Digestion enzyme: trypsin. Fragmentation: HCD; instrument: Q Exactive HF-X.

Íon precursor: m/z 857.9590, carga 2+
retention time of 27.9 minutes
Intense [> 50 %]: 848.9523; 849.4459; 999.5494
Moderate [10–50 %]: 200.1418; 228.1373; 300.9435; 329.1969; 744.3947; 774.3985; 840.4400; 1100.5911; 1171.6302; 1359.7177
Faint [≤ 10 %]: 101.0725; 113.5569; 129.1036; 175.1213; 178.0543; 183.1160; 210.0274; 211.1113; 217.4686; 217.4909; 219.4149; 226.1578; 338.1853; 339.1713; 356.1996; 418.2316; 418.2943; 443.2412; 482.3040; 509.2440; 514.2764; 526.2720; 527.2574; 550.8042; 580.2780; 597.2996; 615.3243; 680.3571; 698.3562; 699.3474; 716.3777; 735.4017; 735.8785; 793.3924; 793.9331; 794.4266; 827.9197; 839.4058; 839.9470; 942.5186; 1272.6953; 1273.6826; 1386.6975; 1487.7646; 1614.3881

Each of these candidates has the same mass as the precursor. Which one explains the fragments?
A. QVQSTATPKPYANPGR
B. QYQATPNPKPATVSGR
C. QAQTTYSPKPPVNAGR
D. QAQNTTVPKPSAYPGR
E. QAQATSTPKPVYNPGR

Answer: A
Number of matched b and y ions: 17 for A, 2 for B, 2 for C, 5 for D and 5 for E.

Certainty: 0.99
Peak identities:
101.0725,a1
175.1213,y1
200.1418,a2
211.1113,b2-NH3
226.1578,int(PK)
228.1373,b2
329.1969,y3
338.1853,b3-H2O
339.1713,b3-NH3
356.1996,b3
443.2412,y4
514.2764,y5
526.2720,b5-H2O
527.2574,b5-NH3
550.8042,y10²⁺
597.2996,b6-H2O
615.3243,b6
680.3571,y13²⁺
698.3562,b7-H2O
699.3474,b7-NH3
716.3777,b7
735.4017,y14-H2O²⁺
735.8785,y14-NH3²⁺
744.3947,y14²⁺
774.3985,y7
793.9331,y15²⁺
848.9523,p-H2O²⁺
849.4459,p-NH3²⁺
999.5494,y9
1100.5911,y10
1171.6302,y11
1272.6953,b12
1359.7177,y13
1386.6975,b13
1487.7646,y14